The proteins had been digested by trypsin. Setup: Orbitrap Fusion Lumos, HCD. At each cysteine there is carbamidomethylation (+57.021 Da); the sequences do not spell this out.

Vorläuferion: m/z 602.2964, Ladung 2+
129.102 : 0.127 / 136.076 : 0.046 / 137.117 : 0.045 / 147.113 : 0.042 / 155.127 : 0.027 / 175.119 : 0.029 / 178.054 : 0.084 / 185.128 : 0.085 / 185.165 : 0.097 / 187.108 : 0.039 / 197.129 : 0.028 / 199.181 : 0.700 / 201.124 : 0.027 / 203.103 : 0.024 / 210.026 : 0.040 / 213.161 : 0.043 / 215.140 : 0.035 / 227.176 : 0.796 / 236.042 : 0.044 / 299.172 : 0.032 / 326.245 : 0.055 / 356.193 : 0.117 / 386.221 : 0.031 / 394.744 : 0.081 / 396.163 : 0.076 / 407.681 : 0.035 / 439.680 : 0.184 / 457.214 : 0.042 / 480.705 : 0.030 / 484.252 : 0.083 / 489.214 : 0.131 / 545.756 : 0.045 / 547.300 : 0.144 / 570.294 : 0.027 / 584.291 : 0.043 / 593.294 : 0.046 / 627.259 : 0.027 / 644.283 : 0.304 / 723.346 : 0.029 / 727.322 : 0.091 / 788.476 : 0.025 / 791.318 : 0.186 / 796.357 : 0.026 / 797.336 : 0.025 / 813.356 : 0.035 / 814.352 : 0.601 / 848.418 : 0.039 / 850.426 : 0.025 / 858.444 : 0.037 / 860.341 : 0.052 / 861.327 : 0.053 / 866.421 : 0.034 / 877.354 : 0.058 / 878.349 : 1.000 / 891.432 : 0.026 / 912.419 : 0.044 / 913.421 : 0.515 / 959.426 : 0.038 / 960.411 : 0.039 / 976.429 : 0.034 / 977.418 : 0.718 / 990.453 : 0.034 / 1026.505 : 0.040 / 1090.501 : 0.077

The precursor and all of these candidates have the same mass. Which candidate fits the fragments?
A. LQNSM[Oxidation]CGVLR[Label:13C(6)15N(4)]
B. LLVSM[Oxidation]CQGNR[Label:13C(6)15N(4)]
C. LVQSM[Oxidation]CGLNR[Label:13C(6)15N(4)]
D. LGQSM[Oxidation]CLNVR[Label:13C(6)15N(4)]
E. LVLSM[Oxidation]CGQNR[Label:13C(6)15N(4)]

LLVSM[Oxidation]CQGNR[Label:13C(6)15N(4)], option B. Matched b and y ion counts: 4 for A, 15 for B, 5 for C, 4 for D and 12 for E.

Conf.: 99%
Explained peaks:
- 185.128: y1
- 299.172: y2
- 356.193: y3
- 484.252: y4
- 644.283: y5
- 791.318: y6
- 396.163: y6²⁺
- 878.349: y7
- 439.680: y7²⁺
- 977.418: y8
- 489.214: y8²⁺
- 1090.501: y9
- 545.756: y9²⁺
- 227.176: b2
- 326.245: b3
- 627.259: y5-NH3
- 727.322: y6-CH4SO
- 814.352: y7-CH4SO
- 860.341: y7-H2O
- 861.327: y7-NH3
- 407.681: y7-CH4SO²⁺
- 913.421: y8-CH4SO
- 457.214: y8-CH4SO²⁺
- 480.705: y8-NH3²⁺
- 1026.505: y9-CH4SO
- 199.181: a2
- 593.294: prec-H2O²⁺
- 185.165: int LV-CO
- 187.108: int VS
- 213.161: int LV